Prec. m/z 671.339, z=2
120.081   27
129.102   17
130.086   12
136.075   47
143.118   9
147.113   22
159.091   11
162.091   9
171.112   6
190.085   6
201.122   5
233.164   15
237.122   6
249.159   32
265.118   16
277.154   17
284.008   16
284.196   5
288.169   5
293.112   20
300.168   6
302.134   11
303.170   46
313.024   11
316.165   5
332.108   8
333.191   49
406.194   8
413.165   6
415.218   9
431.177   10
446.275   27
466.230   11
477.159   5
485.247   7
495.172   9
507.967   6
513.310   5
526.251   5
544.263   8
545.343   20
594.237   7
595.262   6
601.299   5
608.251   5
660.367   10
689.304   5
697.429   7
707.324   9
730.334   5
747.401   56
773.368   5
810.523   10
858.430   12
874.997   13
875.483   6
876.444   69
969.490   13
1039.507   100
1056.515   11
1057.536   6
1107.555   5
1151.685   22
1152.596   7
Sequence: (ac)-FIYESDVLWK [very high, 99%]
Modified residues: acetylation on the N-terminus
Molecular formula: C66H92N12O18
Share of listed intensity explained: 73%
Cleavages seen: 9 of 9
Protein: Nicotinamide/nicotinic acid mononucleotide adenylyltransferase 1 (NMNAT1, Q9HAN9)
Residues: 196-205
Organism: Homo sapiens
Neutral mass: 1340.663 Da
Fragment ions: y1 (147.113) | y2 (333.191) | y3 (446.275) | y4 (545.343) | y5 (660.367) | y6 (747.401) | y7 (876.444) | y8 (1039.507) | y9 (1152.596) | b1 (190.085) | b2 (303.170) | b3 (466.230) | y1-H2O (129.102) | y1-NH3 (130.086) | y2-NH3 (316.165) | y7-H2O (858.430) | a1 (162.091) | int(IY-CO) (249.159) | int(YE-CO) (265.118) | int(IY) (277.154) | int(YE) (293.112) | int(LW) (300.168) | int(SDV) (302.134) | int(ESD) (332.108) | int(IYE) (406.194) | int(SDVL) (415.218) | int(ESDV) (431.177) | int(YESD) (495.172) | imm. F (120.081) | imm. Y (136.075) | imm. W (159.091)

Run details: Source species: Homo sapiens. The protease here was trypsin. The technique used to fragment the peptides was HCD.